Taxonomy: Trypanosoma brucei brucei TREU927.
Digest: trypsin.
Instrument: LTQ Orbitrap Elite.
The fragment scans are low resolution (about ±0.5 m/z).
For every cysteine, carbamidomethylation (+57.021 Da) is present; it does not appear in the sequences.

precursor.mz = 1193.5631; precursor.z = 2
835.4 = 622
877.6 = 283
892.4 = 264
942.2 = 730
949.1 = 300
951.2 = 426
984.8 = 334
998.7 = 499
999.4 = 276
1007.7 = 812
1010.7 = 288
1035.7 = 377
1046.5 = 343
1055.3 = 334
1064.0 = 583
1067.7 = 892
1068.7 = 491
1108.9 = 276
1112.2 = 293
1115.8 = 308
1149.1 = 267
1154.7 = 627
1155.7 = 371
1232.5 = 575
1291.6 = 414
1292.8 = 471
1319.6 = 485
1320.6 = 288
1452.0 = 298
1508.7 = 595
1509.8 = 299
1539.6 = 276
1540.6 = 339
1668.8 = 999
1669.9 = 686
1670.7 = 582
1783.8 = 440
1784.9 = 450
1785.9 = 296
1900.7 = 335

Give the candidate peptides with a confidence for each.
LGFTALDCGCHSGYMTELLLK [0.99]

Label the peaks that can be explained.
877.6	b16-H2O²⁺
892.4	y15²⁺
949.1	y16²⁺
984.8	y17²⁺
1007.7	b18²⁺
1010.7	y8
1064.0	b19²⁺
1067.7	y9
1068.7	y9 13C
1108.9	y19²⁺
1154.7	y10
1155.7	y10 13C
1232.5	b11
1291.6	y11
1319.6	b12
1320.6	b12 13C
1508.7	y13
1509.8	y13 13C
1539.6	b14
1668.8	y14
1669.9	y14 13C
1783.8	y15
1784.9	y15 13C
1900.7	b17